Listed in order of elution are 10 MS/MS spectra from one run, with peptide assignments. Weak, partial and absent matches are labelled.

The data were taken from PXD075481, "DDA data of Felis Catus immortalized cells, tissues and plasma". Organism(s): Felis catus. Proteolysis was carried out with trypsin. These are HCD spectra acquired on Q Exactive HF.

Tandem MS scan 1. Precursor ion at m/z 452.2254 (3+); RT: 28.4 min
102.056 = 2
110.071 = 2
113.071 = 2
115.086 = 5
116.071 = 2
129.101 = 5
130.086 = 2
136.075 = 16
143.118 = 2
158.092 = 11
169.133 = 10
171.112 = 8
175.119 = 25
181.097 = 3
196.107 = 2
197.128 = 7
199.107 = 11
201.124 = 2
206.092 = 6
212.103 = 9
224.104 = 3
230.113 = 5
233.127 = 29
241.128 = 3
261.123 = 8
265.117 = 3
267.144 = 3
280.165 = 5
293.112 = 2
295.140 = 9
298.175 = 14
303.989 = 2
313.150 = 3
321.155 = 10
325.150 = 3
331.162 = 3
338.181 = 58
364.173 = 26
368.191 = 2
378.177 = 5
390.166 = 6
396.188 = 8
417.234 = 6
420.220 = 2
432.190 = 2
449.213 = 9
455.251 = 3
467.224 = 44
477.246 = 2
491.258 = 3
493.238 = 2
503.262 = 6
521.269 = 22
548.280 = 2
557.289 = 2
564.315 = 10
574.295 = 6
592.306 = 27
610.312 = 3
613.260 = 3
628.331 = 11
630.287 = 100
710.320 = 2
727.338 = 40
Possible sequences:
- IAAASISDTGEYR isolated at M+1 (very weak, 35%)
- none of these (moderate, 65%)
Peak annotations:
102.056 = 2 (imm E)
110.071 = 2 (unassigned)
113.071 = 2 (unassigned)
115.086 = 5 (unassigned)
116.071 = 2 (unassigned)
129.101 = 5 (unassigned)
130.086 = 2 (unassigned)
136.075 = 16 (imm Y)
143.118 = 2 (unassigned)
158.092 = 11 (y1-NH3)
169.133 = 10 (unassigned)
171.112 = 8 (unassigned)
175.119 = 25 (y1)
181.097 = 3 (unassigned)
196.107 = 2 (unassigned)
197.128 = 7 (unassigned)
199.107 = 11 (unassigned)
201.124 = 2 (unassigned)
206.092 = 6 (unassigned)
212.103 = 9 (AAS-H2O internal)
224.104 = 3 (unassigned)
230.113 = 5 (AAS internal)
233.127 = 29 (unassigned)
241.128 = 3 (unassigned)
261.123 = 8 (unassigned)
265.117 = 3 (unassigned)
267.144 = 3 (unassigned)
280.165 = 5 (unassigned)
293.112 = 2 (unassigned)
295.140 = 9 (unassigned)
298.175 = 14 (unassigned)
303.989 = 2 (unassigned)
313.150 = 3 (y5++)
321.155 = 10 (y2-NH3)
325.150 = 3 (unassigned)
331.162 = 3 (unassigned)
338.181 = 58 (y2)
364.173 = 26 (unassigned)
368.191 = 2 (unassigned)
378.177 = 5 (unassigned)
390.166 = 6 (unassigned)
396.188 = 8 (unassigned)
417.234 = 6 (unassigned)
420.220 = 2 (unassigned)
432.190 = 2 (unassigned)
449.213 = 9 (y3-H2O)
455.251 = 3 (unassigned)
467.224 = 44 (y3)
477.246 = 2 (unassigned)
491.258 = 3 (unassigned)
493.238 = 2 (unassigned)
503.262 = 6 (unassigned)
521.269 = 22 (unassigned)
548.280 = 2 (unassigned)
557.289 = 2 (unassigned)
564.315 = 10 (unassigned)
574.295 = 6 (unassigned)
592.306 = 27 (unassigned)
610.312 = 3 (unassigned)
613.260 = 3 (unassigned)
628.331 = 11 (unassigned)
630.287 = 100 (unassigned)
710.320 = 2 (unassigned)
727.338 = 40 (unassigned)

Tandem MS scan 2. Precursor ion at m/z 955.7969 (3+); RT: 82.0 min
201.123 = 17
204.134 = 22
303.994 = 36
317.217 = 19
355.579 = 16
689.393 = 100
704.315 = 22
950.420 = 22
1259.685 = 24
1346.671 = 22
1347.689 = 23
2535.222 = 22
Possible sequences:
- LGMTDPASMGNTEIVSPTKEDPQFLGK isolated at M+2 (very weak, 35%)
- LGMTDPASMGN(+0.98)TEIVSPTKEDPQFLGK isolated at M+1 (very weak, 20%)
- none of these (weak, 45%)
Peak annotations for the leading candidate:
201.123 = 17 (unassigned)
204.134 = 22 (y2)
303.994 = 36 (unassigned)
317.217 = 19 (y3)
355.579 = 16 (unassigned)
689.393 = 100 (y6)
704.315 = 22 (unassigned)
950.420 = 22 (unassigned)
1259.685 = 24 (unassigned)
1346.671 = 22 (y12)
1347.689 = 23 (unassigned)
2535.222 = 22 (unassigned)

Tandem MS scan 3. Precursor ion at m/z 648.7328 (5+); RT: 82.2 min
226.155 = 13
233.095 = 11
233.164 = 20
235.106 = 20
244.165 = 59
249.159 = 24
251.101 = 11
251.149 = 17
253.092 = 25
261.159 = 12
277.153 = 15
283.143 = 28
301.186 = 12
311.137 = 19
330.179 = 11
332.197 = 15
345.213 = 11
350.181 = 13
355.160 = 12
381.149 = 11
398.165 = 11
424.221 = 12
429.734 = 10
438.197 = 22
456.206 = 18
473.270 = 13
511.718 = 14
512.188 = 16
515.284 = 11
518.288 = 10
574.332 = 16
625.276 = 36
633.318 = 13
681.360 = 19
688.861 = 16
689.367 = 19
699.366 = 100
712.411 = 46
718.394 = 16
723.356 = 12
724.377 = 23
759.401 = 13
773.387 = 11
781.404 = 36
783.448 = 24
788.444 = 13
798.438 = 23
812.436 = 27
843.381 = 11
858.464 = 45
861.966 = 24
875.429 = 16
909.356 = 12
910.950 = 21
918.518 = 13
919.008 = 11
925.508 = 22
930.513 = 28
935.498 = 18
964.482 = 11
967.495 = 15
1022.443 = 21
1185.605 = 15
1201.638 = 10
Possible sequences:
- AFLMQHDPANDYLVTSHIHLHVPEGATPK isolated at M+1 (moderate, 80%)
- AFLMQHDPAN(+0.98)DYLVTSHIHLHVPEGATPK (very weak, 10%)
Peak annotations for the leading candidate:
226.155 = 13 (y2-H2O)
233.095 = 11 (unassigned)
233.164 = 20 (unassigned)
235.106 = 20 (unassigned)
244.165 = 59 (y2)
249.159 = 24 (unassigned)
251.101 = 11 (unassigned)
251.149 = 17 (unassigned)
253.092 = 25 (unassigned)
261.159 = 12 (unassigned)
277.153 = 15 (unassigned)
283.143 = 28 (unassigned)
301.186 = 12 (unassigned)
311.137 = 19 (unassigned)
330.179 = 11 (unassigned)
332.197 = 15 (b3)
345.213 = 11 (y3)
350.181 = 13 (unassigned)
355.160 = 12 (PEGA internal)
381.149 = 11 (QHD internal)
398.165 = 11 (DPAN internal)
424.221 = 12 (unassigned)
429.734 = 10 (unassigned)
438.197 = 22 (unassigned)
456.206 = 18 (PEGAT internal)
473.270 = 13 (y5)
511.718 = 14 (unassigned)
512.188 = 16 (MQHD internal)
515.284 = 11 (unassigned)
518.288 = 10 (unassigned)
574.332 = 16 (unassigned)
625.276 = 36 (unassigned)
633.318 = 13 (unassigned)
681.360 = 19 (y7-H2O)
688.861 = 16 (unassigned)
689.367 = 19 (unassigned)
699.366 = 100 (y7)
712.411 = 46 (unassigned)
718.394 = 16 (y13++)
723.356 = 12 (unassigned)
724.377 = 23 (unassigned)
759.401 = 13 (unassigned)
773.387 = 11 (unassigned)
781.404 = 36 (y8-NH3)
783.448 = 24 (unassigned)
788.444 = 13 (unassigned)
798.438 = 23 (y8)
812.436 = 27 (y15++)
843.381 = 11 (b7)
858.464 = 45 (unassigned)
861.966 = 24 (y16++)
875.429 = 16 (unassigned)
909.356 = 12 (unassigned)
910.950 = 21 (unassigned)
918.518 = 13 (y17++)
919.008 = 11 (unassigned)
925.508 = 22 (unassigned)
930.513 = 28 (unassigned)
935.498 = 18 (y9)
964.482 = 11 (unassigned)
967.495 = 15 (unassigned)
1022.443 = 21 (unassigned)
1185.605 = 15 (unassigned)
1201.638 = 10 (unassigned)

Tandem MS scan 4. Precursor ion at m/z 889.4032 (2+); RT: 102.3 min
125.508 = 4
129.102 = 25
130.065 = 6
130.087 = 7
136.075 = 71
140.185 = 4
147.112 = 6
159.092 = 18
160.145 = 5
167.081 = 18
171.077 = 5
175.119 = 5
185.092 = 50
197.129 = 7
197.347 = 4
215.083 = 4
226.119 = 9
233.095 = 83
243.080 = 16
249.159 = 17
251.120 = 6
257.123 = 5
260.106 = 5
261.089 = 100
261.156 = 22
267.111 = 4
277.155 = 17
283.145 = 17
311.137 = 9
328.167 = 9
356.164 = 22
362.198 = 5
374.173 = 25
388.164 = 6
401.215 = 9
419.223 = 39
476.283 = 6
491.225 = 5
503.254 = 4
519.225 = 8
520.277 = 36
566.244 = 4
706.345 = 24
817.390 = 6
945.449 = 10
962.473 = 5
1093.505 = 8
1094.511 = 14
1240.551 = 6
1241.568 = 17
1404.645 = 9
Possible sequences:
- EMLYFMQQWTGTNK isolated at M+1 (moderate, 75%)
- none of these (very weak, 25%)
Peak annotations:
125.508 = 4 (unassigned)
129.102 = 25 (y1-H2O)
130.065 = 6 (unassigned)
130.087 = 7 (y1-NH3)
136.075 = 71 (imm Y)
140.185 = 4 (unassigned)
147.112 = 6 (y1)
159.092 = 18 (imm W)
160.145 = 5 (unassigned)
167.081 = 18 (unassigned)
171.077 = 5 (unassigned)
175.119 = 5 (unassigned)
185.092 = 50 (unassigned)
197.129 = 7 (unassigned)
197.347 = 4 (unassigned)
215.083 = 4 (unassigned)
226.119 = 9 (unassigned)
233.095 = 83 (a2)
243.080 = 16 (b2-H2O)
249.159 = 17 (LY-CO internal)
251.120 = 6 (unassigned)
257.123 = 5 (QQ internal)
260.106 = 5 (MQ internal)
261.089 = 100 (b2)
261.156 = 22 (y2)
267.111 = 4 (unassigned)
277.155 = 17 (LY internal)
283.145 = 17 (YF-CO internal)
311.137 = 9 (YF internal)
328.167 = 9 (unassigned)
356.164 = 22 (b3-H2O)
362.198 = 5 (y3)
374.173 = 25 (b3)
388.164 = 6 (MQQ internal)
401.215 = 9 (y4-H2O)
419.223 = 39 (y4)
476.283 = 6 (unassigned)
491.225 = 5 (unassigned)
503.254 = 4 (unassigned)
519.225 = 8 (b4-H2O)
520.277 = 36 (y5)
566.244 = 4 (unassigned)
706.345 = 24 (y6)
817.390 = 6 (y7-NH3)
945.449 = 10 (y8-NH3)
962.473 = 5 (y8)
1093.505 = 8 (y9)
1094.511 = 14 (y9 isotope)
1240.551 = 6 (unassigned)
1241.568 = 17 (unassigned)
1404.645 = 9 (unassigned)

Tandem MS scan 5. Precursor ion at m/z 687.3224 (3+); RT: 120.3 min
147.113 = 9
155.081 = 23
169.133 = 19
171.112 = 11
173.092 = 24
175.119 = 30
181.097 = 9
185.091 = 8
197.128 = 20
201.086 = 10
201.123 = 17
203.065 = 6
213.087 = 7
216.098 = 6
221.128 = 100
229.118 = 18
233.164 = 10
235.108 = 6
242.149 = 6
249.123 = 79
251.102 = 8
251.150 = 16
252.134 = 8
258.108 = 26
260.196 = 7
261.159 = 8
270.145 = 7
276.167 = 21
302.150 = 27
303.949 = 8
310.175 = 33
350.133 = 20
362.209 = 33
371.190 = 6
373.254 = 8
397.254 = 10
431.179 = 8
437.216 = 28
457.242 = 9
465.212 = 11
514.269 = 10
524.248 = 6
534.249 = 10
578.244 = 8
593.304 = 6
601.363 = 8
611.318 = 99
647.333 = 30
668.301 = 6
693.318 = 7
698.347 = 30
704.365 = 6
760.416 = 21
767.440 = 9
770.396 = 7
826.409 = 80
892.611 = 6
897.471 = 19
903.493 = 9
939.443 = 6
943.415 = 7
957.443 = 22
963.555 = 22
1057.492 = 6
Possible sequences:
- TFIFSDLDYMGASPGFYK isolated at M+1 (very strong, 99%)
Bonds covered: 11 of 17
Peak annotations:
147.113 = 9 (y1)
155.081 = 23 (PG internal)
169.133 = 19 (unassigned)
171.112 = 11 (unassigned)
173.092 = 24 (unassigned)
175.119 = 30 (unassigned)
181.097 = 9 (unassigned)
185.091 = 8 (SP internal)
197.128 = 20 (unassigned)
201.086 = 10 (unassigned)
201.123 = 17 (DL-CO internal)
203.065 = 6 (SD internal)
213.087 = 7 (unassigned)
216.098 = 6 (GAS internal)
221.128 = 100 (a2)
229.118 = 18 (DL internal)
233.164 = 10 (FI-CO internal)
235.108 = 6 (FS internal)
242.149 = 6 (unassigned)
249.123 = 79 (b2)
251.102 = 8 (unassigned)
251.150 = 16 (unassigned)
252.134 = 8 (unassigned)
258.108 = 26 (unassigned)
260.196 = 7 (unassigned)
261.159 = 8 (FI internal)
270.145 = 7 (unassigned)
276.167 = 21 (unassigned)
302.150 = 27 (PGF internal)
303.949 = 8 (unassigned)
310.175 = 33 (y2)
350.133 = 20 (FSD internal)
362.209 = 33 (b3)
371.190 = 6 (unassigned)
373.254 = 8 (unassigned)
397.254 = 10 (unassigned)
431.179 = 8 (SDLD internal)
437.216 = 28 (unassigned)
457.242 = 9 (y3)
465.212 = 11 (PGFY internal)
514.269 = 10 (y4)
524.248 = 6 (unassigned)
534.249 = 10 (unassigned)
578.244 = 8 (unassigned)
593.304 = 6 (unassigned)
601.363 = 8 (unassigned)
611.318 = 99 (y5)
647.333 = 30 (unassigned)
668.301 = 6 (unassigned)
693.318 = 7 (b6-H2O)
698.347 = 30 (y6)
704.365 = 6 (unassigned)
760.416 = 21 (unassigned)
767.440 = 9 (unassigned)
770.396 = 7 (unassigned)
826.409 = 80 (y8)
892.611 = 6 (unassigned)
897.471 = 19 (unassigned)
903.493 = 9 (unassigned)
939.443 = 6 (b8)
943.415 = 7 (unassigned)
957.443 = 22 (y9)
963.555 = 22 (unassigned)
1057.492 = 6 (unassigned)

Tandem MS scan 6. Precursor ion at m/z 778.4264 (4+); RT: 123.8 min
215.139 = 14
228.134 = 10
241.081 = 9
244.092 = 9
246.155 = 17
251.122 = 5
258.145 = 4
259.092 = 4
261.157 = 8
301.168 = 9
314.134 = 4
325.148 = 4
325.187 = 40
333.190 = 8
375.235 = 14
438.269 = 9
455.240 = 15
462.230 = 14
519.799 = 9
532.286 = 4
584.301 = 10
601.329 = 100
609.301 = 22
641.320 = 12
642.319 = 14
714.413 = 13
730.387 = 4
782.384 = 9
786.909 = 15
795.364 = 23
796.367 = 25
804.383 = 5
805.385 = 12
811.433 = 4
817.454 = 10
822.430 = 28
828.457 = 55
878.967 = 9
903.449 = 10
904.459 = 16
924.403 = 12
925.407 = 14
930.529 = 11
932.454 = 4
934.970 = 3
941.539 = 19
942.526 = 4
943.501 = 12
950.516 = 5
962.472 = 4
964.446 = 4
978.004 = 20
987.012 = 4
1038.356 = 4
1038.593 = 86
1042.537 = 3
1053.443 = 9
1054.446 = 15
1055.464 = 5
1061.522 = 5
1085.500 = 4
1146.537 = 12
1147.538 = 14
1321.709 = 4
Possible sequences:
- KLNNLSFLYLDHNALESVPLNLPESLR isolated at M+1 (very strong, 99%)
Bonds covered: 13 of 26
Peak annotations:
215.139 = 14 (unassigned)
228.134 = 10 (LN internal)
241.081 = 9 (unassigned)
244.092 = 9 (unassigned)
246.155 = 17 (unassigned)
251.122 = 5 (unassigned)
258.145 = 4 (unassigned)
259.092 = 4 (unassigned)
261.157 = 8 (FL internal)
301.168 = 9 (y5++)
314.134 = 4 (PES internal)
325.148 = 4 (unassigned)
325.187 = 40 (PLN internal)
333.190 = 8 (unassigned)
375.235 = 14 (y3)
438.269 = 9 (PLNL internal)
455.240 = 15 (unassigned)
462.230 = 14 (NLSF internal)
519.799 = 9 (y9++)
532.286 = 4 (unassigned)
584.301 = 10 (y5-NH3)
601.329 = 100 (y5)
609.301 = 22 (unassigned)
641.320 = 12 (unassigned)
642.319 = 14 (unassigned)
714.413 = 13 (y6)
730.387 = 4 (unassigned)
782.384 = 9 (unassigned)
786.909 = 15 (b13++)
795.364 = 23 (unassigned)
796.367 = 25 (unassigned)
804.383 = 5 (unassigned)
805.385 = 12 (unassigned)
811.433 = 4 (y7-NH3)
817.454 = 10 (b7)
822.430 = 28 (b14++)
828.457 = 55 (y7)
878.967 = 9 (b15++)
903.449 = 10 (unassigned)
904.459 = 16 (unassigned)
924.403 = 12 (unassigned)
925.407 = 14 (unassigned)
930.529 = 11 (unassigned)
932.454 = 4 (unassigned)
934.970 = 3 (b16-NH3++)
941.539 = 19 (y8)
942.526 = 4 (unassigned)
943.501 = 12 (b16++)
950.516 = 5 (unassigned)
962.472 = 4 (unassigned)
964.446 = 4 (unassigned)
978.004 = 20 (b17-H2O++)
987.012 = 4 (b17++)
1038.356 = 4 (unassigned)
1038.593 = 86 (y9)
1042.537 = 3 (unassigned)
1053.443 = 9 (unassigned)
1054.446 = 15 (unassigned)
1055.464 = 5 (unassigned)
1061.522 = 5 (unassigned)
1085.500 = 4 (unassigned)
1146.537 = 12 (unassigned)
1147.538 = 14 (unassigned)
1321.709 = 4 (b11)

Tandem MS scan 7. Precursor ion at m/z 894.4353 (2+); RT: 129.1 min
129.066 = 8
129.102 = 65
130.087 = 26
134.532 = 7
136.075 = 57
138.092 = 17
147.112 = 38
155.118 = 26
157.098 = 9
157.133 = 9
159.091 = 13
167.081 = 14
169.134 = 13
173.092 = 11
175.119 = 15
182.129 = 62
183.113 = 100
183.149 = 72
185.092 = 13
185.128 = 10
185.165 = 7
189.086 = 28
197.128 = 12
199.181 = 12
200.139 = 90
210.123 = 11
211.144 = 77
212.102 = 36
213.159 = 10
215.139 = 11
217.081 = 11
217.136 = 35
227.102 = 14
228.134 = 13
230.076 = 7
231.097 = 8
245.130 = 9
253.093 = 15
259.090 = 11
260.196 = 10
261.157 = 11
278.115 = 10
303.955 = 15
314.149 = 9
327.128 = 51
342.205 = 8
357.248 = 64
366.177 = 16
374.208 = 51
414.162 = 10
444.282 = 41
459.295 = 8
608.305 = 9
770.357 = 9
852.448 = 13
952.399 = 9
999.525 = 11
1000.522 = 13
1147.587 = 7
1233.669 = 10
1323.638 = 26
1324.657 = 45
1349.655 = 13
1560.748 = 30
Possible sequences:
- QVPNDSFFN(+0.98)FFSPLK (moderate, 70%)
- none of these (very weak, 30%)
Peak annotations:
129.066 = 8 (unassigned)
129.102 = 65 (y1-H2O)
130.087 = 26 (y1-NH3)
134.532 = 7 (unassigned)
136.075 = 57 (unassigned)
138.092 = 17 (unassigned)
147.112 = 38 (y1)
155.118 = 26 (unassigned)
157.098 = 9 (unassigned)
157.133 = 9 (unassigned)
159.091 = 13 (unassigned)
167.081 = 14 (unassigned)
169.134 = 13 (unassigned)
173.092 = 11 (unassigned)
175.119 = 15 (unassigned)
182.129 = 62 (unassigned)
183.113 = 100 (unassigned)
183.149 = 72 (unassigned)
185.092 = 13 (unassigned)
185.128 = 10 (unassigned)
185.165 = 7 (unassigned)
189.086 = 28 (unassigned)
197.128 = 12 (unassigned)
199.181 = 12 (unassigned)
200.139 = 90 (a2)
210.123 = 11 (b2-H2O)
211.144 = 77 (unassigned)
212.102 = 36 (unassigned)
213.159 = 10 (unassigned)
215.139 = 11 (unassigned)
217.081 = 11 (unassigned)
217.136 = 35 (unassigned)
227.102 = 14 (unassigned)
228.134 = 13 (b2)
230.076 = 7 (unassigned)
231.097 = 8 (unassigned)
245.130 = 9 (unassigned)
253.093 = 15 (unassigned)
259.090 = 11 (unassigned)
260.196 = 10 (y2)
261.157 = 11 (unassigned)
278.115 = 10 (unassigned)
303.955 = 15 (unassigned)
314.149 = 9 (unassigned)
327.128 = 51 (PND internal)
342.205 = 8 (unassigned)
357.248 = 64 (y3)
366.177 = 16 (unassigned)
374.208 = 51 (unassigned)
414.162 = 10 (PNDS internal)
444.282 = 41 (y4)
459.295 = 8 (unassigned)
608.305 = 9 (unassigned)
770.357 = 9 (b7-H2O)
852.448 = 13 (unassigned)
952.399 = 9 (unassigned)
999.525 = 11 (unassigned)
1000.522 = 13 (y8)
1147.587 = 7 (y9)
1233.669 = 10 (unassigned)
1323.638 = 26 (unassigned)
1324.657 = 45 (unassigned)
1349.655 = 13 (y11)
1560.748 = 30 (y13)

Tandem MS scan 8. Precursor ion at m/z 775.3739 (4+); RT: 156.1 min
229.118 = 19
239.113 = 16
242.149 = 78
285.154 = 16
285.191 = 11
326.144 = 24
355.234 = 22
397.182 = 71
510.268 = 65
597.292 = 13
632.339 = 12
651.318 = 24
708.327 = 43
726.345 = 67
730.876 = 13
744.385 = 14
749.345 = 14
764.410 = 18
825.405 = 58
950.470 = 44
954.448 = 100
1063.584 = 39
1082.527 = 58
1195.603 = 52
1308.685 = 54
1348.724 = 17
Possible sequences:
- STHALSEVEVESDSFMNAVLWLHTHLGS isolated at M+2 (moderate, 75%)
- STHALSEVEVESDSFMN(+0.98)AVLWLHTHLGS isolated at M+1 (very weak, 15%)
Peak annotations for the leading candidate:
229.118 = 19 (EV internal)
239.113 = 16 (TH internal)
242.149 = 78 (unassigned)
285.154 = 16 (NAV internal)
285.191 = 11 (unassigned)
326.144 = 24 (b3)
355.234 = 22 (unassigned)
397.182 = 71 (b4)
510.268 = 65 (b5)
597.292 = 13 (b6)
632.339 = 12 (unassigned)
651.318 = 24 (y6)
708.327 = 43 (b7-H2O)
726.345 = 67 (b7)
730.876 = 13 (y13-H2O++)
744.385 = 14 (unassigned)
749.345 = 14 (unassigned)
764.410 = 18 (y7)
825.405 = 58 (b8)
950.470 = 44 (y8)
954.448 = 100 (b9)
1063.584 = 39 (y9)
1082.527 = 58 (unassigned)
1195.603 = 52 (unassigned)
1308.685 = 54 (unassigned)
1348.724 = 17 (unassigned)

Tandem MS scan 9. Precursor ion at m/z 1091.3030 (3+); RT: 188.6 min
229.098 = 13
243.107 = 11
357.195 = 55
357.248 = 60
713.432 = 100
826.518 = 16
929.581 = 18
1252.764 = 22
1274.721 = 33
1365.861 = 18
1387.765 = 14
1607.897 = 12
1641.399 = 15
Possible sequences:
- KLVLSGFLASEEIYINQLEALLLPMKPLK isolated at M+1 (moderate, 80%)
- KLVLSGFLASEEIYIN(+0.98)QLEALLLPMKPLK (very weak, 5%)
Peak annotations for the leading candidate:
229.098 = 13 (PM internal)
243.107 = 11 (NQ internal)
357.195 = 55 (PMK internal)
357.248 = 60 (y3)
713.432 = 100 (y6)
826.518 = 16 (y7)
929.581 = 18 (b9)
1252.764 = 22 (y11)
1274.721 = 33 (unassigned)
1365.861 = 18 (y12)
1387.765 = 14 (b13)
1607.897 = 12 (unassigned)
1641.399 = 15 (unassigned)

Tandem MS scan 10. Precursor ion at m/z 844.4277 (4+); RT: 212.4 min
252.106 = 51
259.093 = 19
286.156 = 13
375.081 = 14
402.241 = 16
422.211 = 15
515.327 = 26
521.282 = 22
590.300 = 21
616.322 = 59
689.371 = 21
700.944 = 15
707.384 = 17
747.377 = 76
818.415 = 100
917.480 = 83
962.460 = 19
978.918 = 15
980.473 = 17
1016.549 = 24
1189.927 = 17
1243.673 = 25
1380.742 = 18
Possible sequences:
- NHGLVSVGESVEEAFYYIHNLVVACEIQVR (strong, 90%)
Bonds covered: 13 of 29
Peak annotations:
252.106 = 51 (b2)
259.093 = 19 (EE internal)
286.156 = 13 (unassigned)
375.081 = 14 (unassigned)
402.241 = 16 (y3)
422.211 = 15 (b4)
515.327 = 26 (y4)
521.282 = 22 (b5)
590.300 = 21 (b6-H2O)
616.322 = 59 (unassigned)
689.371 = 21 (b7-H2O)
700.944 = 15 (unassigned)
707.384 = 17 (b7)
747.377 = 76 (y6)
818.415 = 100 (y7)
917.480 = 83 (y8)
962.460 = 19 (b10-H2O)
978.918 = 15 (unassigned)
980.473 = 17 (b10)
1016.549 = 24 (y9)
1189.927 = 17 (unassigned)
1243.673 = 25 (y11)
1380.742 = 18 (y12)